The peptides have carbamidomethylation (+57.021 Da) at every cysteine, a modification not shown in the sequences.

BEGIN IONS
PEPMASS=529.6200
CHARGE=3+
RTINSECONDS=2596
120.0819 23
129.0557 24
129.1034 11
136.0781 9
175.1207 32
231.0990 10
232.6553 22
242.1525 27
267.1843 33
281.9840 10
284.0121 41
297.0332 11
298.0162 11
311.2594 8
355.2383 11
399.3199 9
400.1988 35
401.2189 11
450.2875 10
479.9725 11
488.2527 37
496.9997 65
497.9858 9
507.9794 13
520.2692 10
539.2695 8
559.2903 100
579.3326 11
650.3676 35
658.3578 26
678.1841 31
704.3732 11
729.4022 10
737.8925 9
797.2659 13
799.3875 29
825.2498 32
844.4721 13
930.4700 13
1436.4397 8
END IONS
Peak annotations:
y(1) 175.1207
b(2) 242.1525
b(3) 355.2383
y(3) 401.2189
y(4) 488.2527
y(5) 559.2903
y(6) 658.3578
y(7) 729.4022
Call: IQIISTDSAVASPQ[Deamidated]R
Match confidence: 0.99
Competing matches: none in contention
Chemical formula: C67H115N19O25 | Theoretical neutral mass: 1585.8312 Da | Error: +4.4 ppm | Explained intensity: 30% | Protein: Nuclear receptor subfamily 2 group C member 2 (NR2C2, P49116) | Location: 8-22 | Measured neutral mass: 1585.838 Da | Order not shown by the fragments: I1-Q2, I4-S8, P13-Q14

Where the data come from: The biological source of the sample is Homo sapiens. Proteolytic enzyme: trypsin. Fragmented using HCD.